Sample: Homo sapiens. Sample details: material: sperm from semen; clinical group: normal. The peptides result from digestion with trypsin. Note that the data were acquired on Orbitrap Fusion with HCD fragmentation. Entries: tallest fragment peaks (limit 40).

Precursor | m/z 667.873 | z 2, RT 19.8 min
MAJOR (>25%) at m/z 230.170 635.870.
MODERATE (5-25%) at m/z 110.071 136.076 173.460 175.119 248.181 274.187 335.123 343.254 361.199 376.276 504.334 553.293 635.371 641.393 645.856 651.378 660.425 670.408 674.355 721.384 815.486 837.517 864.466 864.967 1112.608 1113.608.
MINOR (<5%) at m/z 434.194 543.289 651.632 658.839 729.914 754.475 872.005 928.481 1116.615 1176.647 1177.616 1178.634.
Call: (tmt)-LAQQLTM(ox)ER
Probability correct: 90%
PTMs: a TMT 6/10/11-plex tag on the N-terminus and oxidation on M7; Formula: C53[13C]4H100N15[15N]O18S; Calculated mass: 1333.7227 Da; Matched intensity: 39%; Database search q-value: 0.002; Protein: Protein NOXP20 (FAM114A1, Q8IWE2); Organism: Homo sapiens; Observed mass: 1333.731 Da; Residues whose order the peaks leave open: A2-Q4, L5-E8
Explained peaks: {"175.119": "y1", "230.170": "cleaved tag", "343.254": "b1", "635.870": "p-CH4SO 2+", "670.408": "b4", "928.481": "y8-CH4SO"}